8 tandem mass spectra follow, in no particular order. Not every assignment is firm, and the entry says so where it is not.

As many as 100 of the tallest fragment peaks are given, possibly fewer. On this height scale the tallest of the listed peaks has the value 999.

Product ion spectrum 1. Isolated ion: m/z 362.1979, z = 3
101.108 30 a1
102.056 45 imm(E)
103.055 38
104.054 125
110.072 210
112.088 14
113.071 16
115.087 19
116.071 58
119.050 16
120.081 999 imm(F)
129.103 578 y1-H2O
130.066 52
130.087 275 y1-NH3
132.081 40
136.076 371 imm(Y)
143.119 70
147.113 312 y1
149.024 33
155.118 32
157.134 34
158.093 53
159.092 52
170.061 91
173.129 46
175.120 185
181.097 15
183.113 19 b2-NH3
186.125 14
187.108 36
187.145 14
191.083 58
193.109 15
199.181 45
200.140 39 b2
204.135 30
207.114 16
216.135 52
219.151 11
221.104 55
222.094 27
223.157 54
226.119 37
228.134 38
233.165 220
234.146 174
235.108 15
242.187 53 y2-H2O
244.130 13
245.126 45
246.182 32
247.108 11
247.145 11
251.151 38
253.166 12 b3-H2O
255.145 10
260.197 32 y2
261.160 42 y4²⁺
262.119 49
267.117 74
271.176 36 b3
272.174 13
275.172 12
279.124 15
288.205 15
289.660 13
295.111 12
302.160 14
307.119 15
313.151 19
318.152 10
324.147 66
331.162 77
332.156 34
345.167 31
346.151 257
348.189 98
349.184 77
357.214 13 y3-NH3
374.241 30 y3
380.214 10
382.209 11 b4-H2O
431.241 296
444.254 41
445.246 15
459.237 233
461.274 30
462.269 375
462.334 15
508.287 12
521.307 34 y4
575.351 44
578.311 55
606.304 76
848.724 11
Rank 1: KAAEYFNIK with an M+1 precursor
Match confidence: moderate, 80%
Runners-up: none close

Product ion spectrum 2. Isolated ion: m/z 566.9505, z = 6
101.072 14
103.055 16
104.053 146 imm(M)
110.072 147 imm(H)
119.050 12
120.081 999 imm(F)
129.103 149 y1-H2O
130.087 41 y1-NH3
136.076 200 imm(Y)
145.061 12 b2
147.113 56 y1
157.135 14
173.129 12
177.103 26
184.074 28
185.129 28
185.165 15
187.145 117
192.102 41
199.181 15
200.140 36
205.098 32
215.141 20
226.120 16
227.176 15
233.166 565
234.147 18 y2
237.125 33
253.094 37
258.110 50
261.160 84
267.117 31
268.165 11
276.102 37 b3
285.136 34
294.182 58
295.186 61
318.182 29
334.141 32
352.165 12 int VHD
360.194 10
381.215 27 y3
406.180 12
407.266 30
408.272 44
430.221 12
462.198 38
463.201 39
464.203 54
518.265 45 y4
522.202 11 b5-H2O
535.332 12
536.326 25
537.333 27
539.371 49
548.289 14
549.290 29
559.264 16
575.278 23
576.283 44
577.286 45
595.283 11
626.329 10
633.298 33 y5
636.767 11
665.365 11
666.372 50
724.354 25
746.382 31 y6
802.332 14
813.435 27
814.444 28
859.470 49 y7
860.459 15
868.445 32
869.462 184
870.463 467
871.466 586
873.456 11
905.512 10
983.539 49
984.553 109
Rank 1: SGMYTILATVHDYDFHGTALDKVLIDHFSK with an M+2 precursor
Match confidence: high, 90%
Runners-up: none close
Molecular formula: C155H232N38O46S
Cleavages seen: 9 of 29
Organism: Neurospora crassa

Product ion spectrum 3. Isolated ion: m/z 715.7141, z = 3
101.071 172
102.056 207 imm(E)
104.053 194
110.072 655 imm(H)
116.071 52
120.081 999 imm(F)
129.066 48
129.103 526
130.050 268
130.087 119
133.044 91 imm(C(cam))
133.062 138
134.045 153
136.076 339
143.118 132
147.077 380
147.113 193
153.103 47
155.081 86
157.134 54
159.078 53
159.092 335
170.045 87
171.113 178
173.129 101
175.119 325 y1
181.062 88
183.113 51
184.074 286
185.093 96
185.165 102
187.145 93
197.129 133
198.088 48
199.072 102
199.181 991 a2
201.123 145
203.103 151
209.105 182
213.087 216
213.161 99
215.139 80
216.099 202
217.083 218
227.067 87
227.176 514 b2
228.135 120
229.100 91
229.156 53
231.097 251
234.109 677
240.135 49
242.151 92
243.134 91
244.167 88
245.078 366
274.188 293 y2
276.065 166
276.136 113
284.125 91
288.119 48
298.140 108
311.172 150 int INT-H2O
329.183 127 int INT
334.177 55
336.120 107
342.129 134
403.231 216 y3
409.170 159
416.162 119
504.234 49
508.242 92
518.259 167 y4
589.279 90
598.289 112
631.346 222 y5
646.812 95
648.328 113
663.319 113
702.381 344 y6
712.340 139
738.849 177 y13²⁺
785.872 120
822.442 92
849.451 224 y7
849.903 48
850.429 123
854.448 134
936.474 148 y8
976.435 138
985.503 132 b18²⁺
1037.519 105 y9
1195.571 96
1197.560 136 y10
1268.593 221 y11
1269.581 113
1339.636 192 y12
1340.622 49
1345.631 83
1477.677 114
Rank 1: LLINTIHAAC[+57.0215]TSFALDEVR with an M+1 precursor
Match confidence: high, 95%
Runners-up: none close
Molecular formula: C94H154N26O29S
Cleavages seen: 14 of 18
Organism: Neurospora crassa

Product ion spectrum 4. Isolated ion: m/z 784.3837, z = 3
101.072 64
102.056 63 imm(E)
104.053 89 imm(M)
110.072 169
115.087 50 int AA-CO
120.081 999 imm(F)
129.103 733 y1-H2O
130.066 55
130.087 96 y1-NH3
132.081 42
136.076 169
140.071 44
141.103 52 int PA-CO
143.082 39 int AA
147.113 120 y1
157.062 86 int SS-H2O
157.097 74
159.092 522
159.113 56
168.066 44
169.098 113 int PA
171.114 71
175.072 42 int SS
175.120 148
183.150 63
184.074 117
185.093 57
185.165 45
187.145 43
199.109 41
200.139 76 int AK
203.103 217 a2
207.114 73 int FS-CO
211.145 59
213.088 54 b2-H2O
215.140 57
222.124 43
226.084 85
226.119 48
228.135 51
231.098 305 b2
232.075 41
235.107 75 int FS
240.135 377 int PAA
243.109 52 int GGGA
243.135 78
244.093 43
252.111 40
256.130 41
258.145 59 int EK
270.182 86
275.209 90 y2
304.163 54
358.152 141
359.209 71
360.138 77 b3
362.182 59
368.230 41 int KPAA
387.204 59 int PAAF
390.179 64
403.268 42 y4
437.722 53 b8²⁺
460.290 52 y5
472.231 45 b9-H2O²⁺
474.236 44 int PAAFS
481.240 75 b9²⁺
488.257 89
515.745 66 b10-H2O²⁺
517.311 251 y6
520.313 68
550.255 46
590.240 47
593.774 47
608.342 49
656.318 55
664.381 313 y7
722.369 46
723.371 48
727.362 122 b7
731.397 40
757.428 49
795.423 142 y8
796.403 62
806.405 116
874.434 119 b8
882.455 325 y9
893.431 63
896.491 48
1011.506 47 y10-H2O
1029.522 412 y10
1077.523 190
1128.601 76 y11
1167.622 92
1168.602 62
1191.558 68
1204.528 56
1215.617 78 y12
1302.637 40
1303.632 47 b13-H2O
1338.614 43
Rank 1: TEEKPAAFSSSSVFSMFGGGAKK with an M+1 precursor
Match confidence: very high, 99%
Runners-up: none close
Molecular formula: C104H160N26O34S
Cleavages seen: 16 of 22
Organism: Neurospora crassa

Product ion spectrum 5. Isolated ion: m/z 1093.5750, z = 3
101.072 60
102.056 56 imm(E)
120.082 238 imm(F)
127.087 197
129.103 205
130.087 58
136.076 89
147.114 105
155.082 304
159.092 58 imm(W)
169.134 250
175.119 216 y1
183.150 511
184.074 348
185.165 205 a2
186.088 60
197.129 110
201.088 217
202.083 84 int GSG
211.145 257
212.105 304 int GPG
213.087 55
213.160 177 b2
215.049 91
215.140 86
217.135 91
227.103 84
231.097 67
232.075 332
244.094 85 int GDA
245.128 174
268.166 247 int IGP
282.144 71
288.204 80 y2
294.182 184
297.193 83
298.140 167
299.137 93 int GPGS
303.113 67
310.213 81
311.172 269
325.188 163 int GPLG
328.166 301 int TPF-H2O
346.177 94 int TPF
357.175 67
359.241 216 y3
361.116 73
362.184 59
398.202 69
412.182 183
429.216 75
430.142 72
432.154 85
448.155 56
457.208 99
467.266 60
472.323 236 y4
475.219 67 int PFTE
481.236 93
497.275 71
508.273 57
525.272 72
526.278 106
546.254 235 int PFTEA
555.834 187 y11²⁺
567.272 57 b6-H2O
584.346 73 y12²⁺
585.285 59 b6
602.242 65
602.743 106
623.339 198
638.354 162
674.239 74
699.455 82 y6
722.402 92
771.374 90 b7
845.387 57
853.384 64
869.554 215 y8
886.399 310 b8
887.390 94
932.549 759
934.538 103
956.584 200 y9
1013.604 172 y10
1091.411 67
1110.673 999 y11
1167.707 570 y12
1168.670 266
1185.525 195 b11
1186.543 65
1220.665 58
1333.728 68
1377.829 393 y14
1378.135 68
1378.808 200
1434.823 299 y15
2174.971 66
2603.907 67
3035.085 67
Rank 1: LVGDAEWDPTTPFTEAIGPLGPGSGINILALR with an M+1 precursor
Match confidence: very high, 99%
Runners-up: none close
Molecular formula: C149H233N37O46
Cleavages seen: 17 of 31
Organism: Neurospora crassa

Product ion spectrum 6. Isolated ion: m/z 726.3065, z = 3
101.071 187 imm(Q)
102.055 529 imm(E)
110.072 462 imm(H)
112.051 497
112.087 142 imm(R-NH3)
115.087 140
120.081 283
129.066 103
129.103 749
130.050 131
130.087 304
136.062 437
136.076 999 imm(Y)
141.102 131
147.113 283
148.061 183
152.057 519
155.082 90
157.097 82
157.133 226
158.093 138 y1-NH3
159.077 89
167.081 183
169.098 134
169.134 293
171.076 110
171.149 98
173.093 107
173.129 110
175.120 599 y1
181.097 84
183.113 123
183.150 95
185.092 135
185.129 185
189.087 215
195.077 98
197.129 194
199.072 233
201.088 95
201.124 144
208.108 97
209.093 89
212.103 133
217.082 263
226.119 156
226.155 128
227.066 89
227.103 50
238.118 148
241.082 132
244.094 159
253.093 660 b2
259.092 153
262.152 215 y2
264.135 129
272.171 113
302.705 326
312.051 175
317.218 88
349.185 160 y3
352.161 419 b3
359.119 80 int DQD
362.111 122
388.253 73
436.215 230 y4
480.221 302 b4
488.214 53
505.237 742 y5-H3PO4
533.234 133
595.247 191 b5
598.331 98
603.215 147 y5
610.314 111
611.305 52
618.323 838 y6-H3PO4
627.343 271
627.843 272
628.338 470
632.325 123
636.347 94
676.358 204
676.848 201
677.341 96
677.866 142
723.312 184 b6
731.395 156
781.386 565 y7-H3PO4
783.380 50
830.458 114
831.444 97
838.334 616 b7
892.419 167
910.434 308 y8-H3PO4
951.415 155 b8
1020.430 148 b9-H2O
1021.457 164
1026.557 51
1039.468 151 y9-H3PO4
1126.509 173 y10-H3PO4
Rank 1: DHVQDQDLSEEYLS[+79.9663]SSSR with an M+2 precursor
Match confidence: high, 95%
Runners-up: none close
Molecular formula: C85H132N25O40P
Cleavages seen: 12 of 17
Organism: Neurospora crassa

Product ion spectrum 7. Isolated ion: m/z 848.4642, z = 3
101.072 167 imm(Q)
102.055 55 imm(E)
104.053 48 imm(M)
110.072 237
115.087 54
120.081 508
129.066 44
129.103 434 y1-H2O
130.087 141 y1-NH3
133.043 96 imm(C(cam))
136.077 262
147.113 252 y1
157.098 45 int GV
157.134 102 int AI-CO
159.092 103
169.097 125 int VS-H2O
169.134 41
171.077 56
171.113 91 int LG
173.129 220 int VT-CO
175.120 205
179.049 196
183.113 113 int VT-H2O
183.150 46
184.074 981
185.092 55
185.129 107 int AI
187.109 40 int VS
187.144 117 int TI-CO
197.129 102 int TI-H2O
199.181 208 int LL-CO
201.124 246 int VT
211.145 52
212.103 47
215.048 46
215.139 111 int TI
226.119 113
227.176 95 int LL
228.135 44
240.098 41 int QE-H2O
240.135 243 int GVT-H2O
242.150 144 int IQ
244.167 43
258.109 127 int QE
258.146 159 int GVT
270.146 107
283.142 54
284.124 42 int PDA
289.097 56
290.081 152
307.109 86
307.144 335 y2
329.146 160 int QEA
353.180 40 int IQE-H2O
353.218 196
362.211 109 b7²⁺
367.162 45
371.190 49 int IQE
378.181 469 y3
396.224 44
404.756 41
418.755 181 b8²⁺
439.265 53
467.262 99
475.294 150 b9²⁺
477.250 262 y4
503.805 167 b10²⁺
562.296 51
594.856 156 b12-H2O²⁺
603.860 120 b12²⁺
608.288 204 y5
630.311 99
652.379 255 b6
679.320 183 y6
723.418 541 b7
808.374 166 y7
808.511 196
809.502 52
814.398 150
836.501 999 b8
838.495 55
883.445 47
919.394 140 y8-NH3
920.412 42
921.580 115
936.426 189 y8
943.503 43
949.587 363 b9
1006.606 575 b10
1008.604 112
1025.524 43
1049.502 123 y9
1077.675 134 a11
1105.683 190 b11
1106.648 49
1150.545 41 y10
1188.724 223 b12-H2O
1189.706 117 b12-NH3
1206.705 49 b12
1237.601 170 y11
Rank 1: RLLGPDAIIGVTVSTIQEAMVAC[+57.0215]K with an M+1 precursor
Match confidence: very high, 99%
Runners-up: none close
Molecular formula: C110H192N30O34S2
Cleavages seen: 18 of 23
Organism: Neurospora crassa

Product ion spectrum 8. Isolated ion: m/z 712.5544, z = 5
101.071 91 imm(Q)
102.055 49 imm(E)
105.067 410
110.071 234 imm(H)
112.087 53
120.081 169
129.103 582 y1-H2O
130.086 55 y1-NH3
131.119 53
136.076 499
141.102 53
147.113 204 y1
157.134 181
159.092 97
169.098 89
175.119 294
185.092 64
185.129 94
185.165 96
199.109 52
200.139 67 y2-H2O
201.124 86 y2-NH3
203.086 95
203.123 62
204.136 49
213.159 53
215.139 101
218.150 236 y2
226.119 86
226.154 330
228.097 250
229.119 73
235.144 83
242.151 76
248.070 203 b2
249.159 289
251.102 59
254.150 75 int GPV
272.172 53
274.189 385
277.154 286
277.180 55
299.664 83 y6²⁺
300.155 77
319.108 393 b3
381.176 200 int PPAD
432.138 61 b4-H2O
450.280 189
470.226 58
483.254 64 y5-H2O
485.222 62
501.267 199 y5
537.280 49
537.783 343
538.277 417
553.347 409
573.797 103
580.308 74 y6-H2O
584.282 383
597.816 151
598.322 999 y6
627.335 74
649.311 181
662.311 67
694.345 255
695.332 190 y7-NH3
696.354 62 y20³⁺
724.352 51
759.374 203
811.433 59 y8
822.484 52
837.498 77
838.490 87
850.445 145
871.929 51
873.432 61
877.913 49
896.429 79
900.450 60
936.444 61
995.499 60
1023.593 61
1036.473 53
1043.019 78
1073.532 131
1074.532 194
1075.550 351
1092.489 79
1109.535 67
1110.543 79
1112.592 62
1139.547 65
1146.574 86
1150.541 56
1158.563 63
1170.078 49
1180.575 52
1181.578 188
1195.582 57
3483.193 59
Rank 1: SC[+57.0215]AMVLAASPKPQEGVEDDHKGPVELVNPPADAK with an M+2 precursor
Match confidence: high, 85%
Runners-up: none close
Molecular formula: C152H246N42O52S2
Cleavages seen: 8 of 33
Organism: Neurospora crassa

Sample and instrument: The sample derives from Neurospora crassa. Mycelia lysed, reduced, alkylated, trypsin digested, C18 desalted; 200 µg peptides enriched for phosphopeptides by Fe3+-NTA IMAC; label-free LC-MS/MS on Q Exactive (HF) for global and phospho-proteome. The protein sample was treated with trypsin for digestion.